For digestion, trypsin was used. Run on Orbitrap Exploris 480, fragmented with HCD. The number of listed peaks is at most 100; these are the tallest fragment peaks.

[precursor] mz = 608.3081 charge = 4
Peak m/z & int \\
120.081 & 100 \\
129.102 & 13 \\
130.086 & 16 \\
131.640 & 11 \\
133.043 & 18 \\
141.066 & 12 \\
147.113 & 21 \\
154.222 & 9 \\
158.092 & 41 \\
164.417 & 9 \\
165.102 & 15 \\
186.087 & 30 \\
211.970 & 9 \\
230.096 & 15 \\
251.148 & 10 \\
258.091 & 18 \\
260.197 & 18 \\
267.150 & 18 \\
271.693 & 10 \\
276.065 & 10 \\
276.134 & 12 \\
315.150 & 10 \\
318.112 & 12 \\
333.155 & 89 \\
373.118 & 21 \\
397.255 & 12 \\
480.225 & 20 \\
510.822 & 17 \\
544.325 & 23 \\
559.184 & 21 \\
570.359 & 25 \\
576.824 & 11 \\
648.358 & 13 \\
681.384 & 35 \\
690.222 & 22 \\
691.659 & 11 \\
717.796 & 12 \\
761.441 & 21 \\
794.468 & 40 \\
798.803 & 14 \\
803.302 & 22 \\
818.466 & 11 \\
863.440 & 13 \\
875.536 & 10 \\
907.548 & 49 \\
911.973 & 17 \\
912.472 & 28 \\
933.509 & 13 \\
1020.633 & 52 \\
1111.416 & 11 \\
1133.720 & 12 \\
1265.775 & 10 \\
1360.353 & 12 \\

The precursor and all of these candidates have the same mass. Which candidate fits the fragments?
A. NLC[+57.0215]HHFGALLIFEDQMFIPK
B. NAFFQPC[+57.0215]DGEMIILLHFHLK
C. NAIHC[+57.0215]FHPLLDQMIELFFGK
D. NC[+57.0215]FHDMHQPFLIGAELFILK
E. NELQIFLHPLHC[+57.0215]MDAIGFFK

Candidate B. Matched fragment ions of the b and y series: 1 for A, 15 for B, 2 for C, 2 for D and 1 for E.

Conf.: 99%
Fragment assignments:
| m/z | ion |
|---|---|
| 147.113 | y1 |
| 260.197 | y2 |
| 397.255 | y3 |
| 544.325 | y4 |
| 681.384 | y5 |
| 794.468 | y6 |
| 907.548 | y7 |
| 1020.633 | y8 |
| 510.822 | y8^2+ |
| 1133.720 | y9 |
| 863.440 | y14^2+ |
| 911.973 | y15^2+ |
| 186.087 | b2 |
| 333.155 | b3 |
| 480.225 | b4 |
| 129.102 | y1-18 |
| 130.086 | y1-17 |
| 315.150 | b3-18 |
| 158.092 | a2 |
| 230.096 | int PC[+57.0215]-28 |
| 251.148 | int LH |
| 258.091 | int PC[+57.0215] |
| 276.065 | int C[+57.0215]D |
| 276.134 | int FQ |
| 318.112 | int GEM |
| 373.118 | int PC[+57.0215]D |
| 559.184 | int PC[+57.0215]DGE |
| 690.222 | int PC[+57.0215]DGEM |
| 120.081 | imm(F) |
| 133.043 | imm(C(cam)) |
| 912.472 | y15^2+ M+1 |